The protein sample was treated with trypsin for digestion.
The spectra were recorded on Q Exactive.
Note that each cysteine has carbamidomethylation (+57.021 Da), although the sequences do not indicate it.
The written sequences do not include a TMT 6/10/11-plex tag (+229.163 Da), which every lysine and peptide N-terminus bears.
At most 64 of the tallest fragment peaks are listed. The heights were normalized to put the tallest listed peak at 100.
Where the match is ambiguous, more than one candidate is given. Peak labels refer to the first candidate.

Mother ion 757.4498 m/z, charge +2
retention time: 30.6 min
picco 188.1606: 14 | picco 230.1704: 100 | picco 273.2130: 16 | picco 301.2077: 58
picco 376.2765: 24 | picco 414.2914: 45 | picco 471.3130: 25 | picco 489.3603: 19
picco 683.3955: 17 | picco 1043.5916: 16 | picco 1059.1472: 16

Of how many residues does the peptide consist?
10 residues.

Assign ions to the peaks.
y1+ +K (376.2765) | y2+ +L (489.3603) | y7+ (1043.5916) | b1+ +A (301.2077) | b2+ +L (414.2914) | b3+ +G (471.3130) | b5+ +PD (683.3955) | a1+ (273.2130) | intact tag (230.1704)

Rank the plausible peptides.
ALGPDNEVLK
Confidence: near certain